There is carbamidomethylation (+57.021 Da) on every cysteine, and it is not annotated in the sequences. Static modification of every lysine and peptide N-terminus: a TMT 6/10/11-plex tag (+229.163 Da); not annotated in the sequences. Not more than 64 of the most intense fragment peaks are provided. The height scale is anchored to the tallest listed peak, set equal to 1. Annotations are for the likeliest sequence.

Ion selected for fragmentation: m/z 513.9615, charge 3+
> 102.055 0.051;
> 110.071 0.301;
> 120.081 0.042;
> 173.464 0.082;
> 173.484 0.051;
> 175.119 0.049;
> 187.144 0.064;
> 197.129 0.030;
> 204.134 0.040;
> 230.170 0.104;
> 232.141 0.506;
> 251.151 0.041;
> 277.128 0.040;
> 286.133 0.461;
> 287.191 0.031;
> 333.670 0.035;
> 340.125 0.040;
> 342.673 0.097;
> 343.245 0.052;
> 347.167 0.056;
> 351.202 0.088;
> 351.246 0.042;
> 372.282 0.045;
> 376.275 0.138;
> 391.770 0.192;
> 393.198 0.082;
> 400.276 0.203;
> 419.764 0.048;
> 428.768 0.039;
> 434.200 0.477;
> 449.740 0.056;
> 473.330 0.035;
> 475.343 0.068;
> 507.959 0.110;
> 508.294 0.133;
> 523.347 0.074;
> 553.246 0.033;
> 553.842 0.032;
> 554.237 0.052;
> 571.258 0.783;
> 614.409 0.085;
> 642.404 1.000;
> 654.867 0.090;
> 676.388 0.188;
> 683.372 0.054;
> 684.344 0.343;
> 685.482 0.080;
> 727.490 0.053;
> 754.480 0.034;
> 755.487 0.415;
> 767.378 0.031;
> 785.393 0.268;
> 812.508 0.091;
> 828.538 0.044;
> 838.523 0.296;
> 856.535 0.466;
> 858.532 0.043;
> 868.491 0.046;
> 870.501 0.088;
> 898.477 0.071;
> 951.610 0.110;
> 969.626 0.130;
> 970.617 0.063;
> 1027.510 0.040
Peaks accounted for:
- 175.12: y(1) +R
- 232.14: y(2) +G
- 347.17: y(3) +D
- 434.20: y(4) +S
- 571.26: y(5) +H
- 286.13: y(5)^2+
- 684.34: y(6) +L
- 342.67: y(6)^2+
- 785.39: y(7) +T
- 393.20: y(7)^2+
- 898.48: y(8) +L
- 449.74: y(8)^2+
- 1027.51: y(9) +E
- 287.19: b(1) +G
- 400.28: b(2) +I
- 642.40: b(4) +LE
- 755.49: b(5) +L
- 856.54: b(6) +T
- 969.63: b(7) +L
- 553.84: b(8)^2+ +H
- 654.87: b(10)^2+ +SD
- 553.25: y(5)-H2O
- 554.24: y(5)-NH3
- 277.13: y(5)-H2O^2+
- 333.67: y(6)-H2O^2+
- 767.38: y(7)-H2O
- 838.52: b(6)-H2O
- 951.61: b(7)-H2O
- 372.28: a(2)
- 614.41: a(4)
- 727.49: a(5)
- 828.54: a(6)
- 507.96: precursor-H2O^3+
- 251.15: LH internal
- 340.13: HSD internal
- 102.06: E immonium
- 110.07: H immonium
- 230.17: whole tag
- 508.29: precursor-H2O^3+ iso1
Proposed sequence: GILELTLHSDGR [almost certain]
Elemental formula: C64[13C]4H115N18[15N]O21 | Bonds covered: 11 of 11 | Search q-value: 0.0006 | From protein: Ion transport domain-containing protein (CHLRE_09g390578v5, A0A2K3DE40) | Protein positions: 45-56 | Taxon: Chlamydomonas reinhardtii | Neutral mass: 1538.863 Da | Residues whose order the peaks leave open: none

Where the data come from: Derived from Chlamydomonas reinhardtii. Conditions of this sample: material: extracellular vesicles from culture medium. The sample was digested using trypsin. Mass spectrometer Orbitrap Fusion, fragmentation HCD.